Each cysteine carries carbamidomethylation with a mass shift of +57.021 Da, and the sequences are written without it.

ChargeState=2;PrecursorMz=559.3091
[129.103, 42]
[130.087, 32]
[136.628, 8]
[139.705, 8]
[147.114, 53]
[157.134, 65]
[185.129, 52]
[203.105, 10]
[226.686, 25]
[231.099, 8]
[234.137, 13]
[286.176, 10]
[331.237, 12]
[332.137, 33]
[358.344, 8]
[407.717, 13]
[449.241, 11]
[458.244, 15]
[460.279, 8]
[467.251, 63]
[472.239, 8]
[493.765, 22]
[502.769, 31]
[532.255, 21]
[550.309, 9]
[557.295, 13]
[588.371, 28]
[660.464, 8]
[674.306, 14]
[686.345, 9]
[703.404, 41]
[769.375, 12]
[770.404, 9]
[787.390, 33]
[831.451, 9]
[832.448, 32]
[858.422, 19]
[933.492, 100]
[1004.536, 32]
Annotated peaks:
  147.114 y1
  331.237 y3
  460.279 y4
  588.371 y5
  703.404 y6
  832.448 y7
  933.492 y8
  467.251 y8^2
  1004.536 y9
  502.769 y9^2
  185.129 b2
  286.176 b3
  787.390 b7
  858.422 b8
  129.103 y1-18
  130.087 y1-17
  407.717 y7-18^2
  458.244 y8-18^2
  493.765 y9-18^2
  769.375 b7-18
  157.134 a2
  550.309 precursor-18^2
  203.105 internal TE-28
  231.099 internal TE
Best match: LATEDKEALK - confident, 99%
Modifications: none
Monoisotopic mass: 1116.6027 Da
Explained intensity: 79%
Backbone bonds with an ion: 9 of 9
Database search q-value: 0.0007
Protein: Poly [ADP-ribose] polymerase 1 (PARP1, P09874)
Position in protein: 187-196
Protein's organism: Homo sapiens
Specificity: one end was not made by the enzyme

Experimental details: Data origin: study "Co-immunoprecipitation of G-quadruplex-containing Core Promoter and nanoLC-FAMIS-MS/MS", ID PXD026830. This sample is of Homo sapiens origin. Experimental condition: strain: HEK293T; material: nuclear extract; extract: pull-down with biotinylated G4-containing core promoter DNA; treatment: vehicle (DMSO). Protease: trypsin. Run on Orbitrap Exploris 480, fragmented with HCD.